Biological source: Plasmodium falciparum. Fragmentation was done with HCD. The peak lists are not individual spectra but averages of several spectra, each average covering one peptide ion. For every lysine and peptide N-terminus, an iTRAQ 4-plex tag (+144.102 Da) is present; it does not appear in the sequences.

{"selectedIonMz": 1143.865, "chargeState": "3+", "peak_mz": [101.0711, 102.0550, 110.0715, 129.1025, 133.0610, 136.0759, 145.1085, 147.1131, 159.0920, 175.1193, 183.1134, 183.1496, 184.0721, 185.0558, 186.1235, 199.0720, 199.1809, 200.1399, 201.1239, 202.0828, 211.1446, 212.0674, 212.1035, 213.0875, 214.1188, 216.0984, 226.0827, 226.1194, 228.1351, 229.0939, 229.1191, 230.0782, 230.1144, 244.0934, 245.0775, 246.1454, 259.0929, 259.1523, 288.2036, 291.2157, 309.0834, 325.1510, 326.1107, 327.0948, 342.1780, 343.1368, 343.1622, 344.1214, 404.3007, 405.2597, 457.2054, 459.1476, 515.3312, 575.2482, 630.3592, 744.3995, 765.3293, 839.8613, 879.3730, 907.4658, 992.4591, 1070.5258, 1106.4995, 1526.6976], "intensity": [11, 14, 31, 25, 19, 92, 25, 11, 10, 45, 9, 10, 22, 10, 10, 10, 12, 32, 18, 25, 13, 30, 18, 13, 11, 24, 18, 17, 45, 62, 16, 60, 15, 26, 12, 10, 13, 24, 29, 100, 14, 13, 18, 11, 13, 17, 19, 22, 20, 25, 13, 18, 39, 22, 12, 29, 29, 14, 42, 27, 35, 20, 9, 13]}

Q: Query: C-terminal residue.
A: It is arginine (R).

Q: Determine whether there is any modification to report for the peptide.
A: No modifications to list.

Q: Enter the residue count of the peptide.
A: Its length is 27 residues.

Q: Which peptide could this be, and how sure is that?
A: NYNNDNINDNDNIIINNNNYYNDNIIR 0.99

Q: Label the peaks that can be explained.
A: 175.1193 is y(1), 288.2036 is y(2), 515.3312 is y(4), 630.3592 is y(5), 744.3995 is y(6), 907.4658 is y(7), 1070.5258 is y(8), 1526.6976 is y(12), 259.1523 is b(1), 765.3293 is b(5), 879.3730 is b(6), 992.4591 is b(7), 1106.4995 is b(8), 342.1780 is int(NIN), 343.1368 is int(NNN), 343.1622 is int(DNI), 344.1214 is int(NND), 457.2054 is int(NDNI), 459.1476 is int(NDND), 136.0759 is immonium Y, 145.1085 is whole tag

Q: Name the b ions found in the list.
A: b1, b5, b6, b7 and b8.

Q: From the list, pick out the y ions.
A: y1, y2, y4, y5, y6, y7, y8 and y12.

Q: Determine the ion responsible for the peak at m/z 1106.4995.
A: The peak at m/z 1106.4995 belongs to b(8), i.e. the first 8 residues (NYNNDNIN), charge 1+.